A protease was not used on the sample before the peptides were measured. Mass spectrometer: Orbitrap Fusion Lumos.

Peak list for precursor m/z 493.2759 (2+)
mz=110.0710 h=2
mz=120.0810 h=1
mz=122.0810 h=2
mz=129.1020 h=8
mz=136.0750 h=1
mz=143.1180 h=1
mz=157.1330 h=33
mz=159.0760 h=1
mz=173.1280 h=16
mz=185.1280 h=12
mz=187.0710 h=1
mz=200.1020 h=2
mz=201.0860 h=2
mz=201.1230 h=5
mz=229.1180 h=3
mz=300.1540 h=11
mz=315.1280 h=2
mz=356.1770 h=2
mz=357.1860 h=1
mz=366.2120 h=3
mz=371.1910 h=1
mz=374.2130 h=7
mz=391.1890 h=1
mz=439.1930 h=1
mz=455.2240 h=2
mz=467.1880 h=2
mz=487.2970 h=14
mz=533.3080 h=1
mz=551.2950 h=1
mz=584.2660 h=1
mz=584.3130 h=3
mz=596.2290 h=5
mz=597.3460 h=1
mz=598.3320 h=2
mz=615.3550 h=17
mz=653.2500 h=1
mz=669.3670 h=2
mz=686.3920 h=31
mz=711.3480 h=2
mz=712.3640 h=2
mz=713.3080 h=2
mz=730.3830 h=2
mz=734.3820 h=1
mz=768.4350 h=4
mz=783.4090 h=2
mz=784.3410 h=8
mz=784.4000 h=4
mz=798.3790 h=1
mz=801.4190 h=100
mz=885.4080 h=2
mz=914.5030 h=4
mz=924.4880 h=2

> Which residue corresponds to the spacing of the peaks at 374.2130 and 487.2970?
The peaks are 113.0840 apart, matching leucine or isoleucine (L/I) with residue mass 113.0841.

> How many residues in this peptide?
9 residues.

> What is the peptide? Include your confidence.
ALDAQLRQA (prob. 99%)

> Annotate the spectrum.
a2 157.1330
DA-28 internal 159.0760
b2 185.1280
DA internal 187.0710
y2-18 200.1020
y2-17 201.0860
LD-28 internal 201.1230
LD internal 229.1180
b3 300.1540
DAQ internal 315.1280
y3-17 357.1860
b4 371.1910
y3 374.2130
y4 487.2970
y5-17 598.3320
y5 615.3550
y6-17 669.3670
y6 686.3920
b7 768.4350
y7-18 783.4090
y7 801.4190
y8 914.5030

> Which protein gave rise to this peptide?
Solute carrier family 38 member 10 (SLC38A10, Q9HBR0, Homo sapiens), residues 1088 to 1096.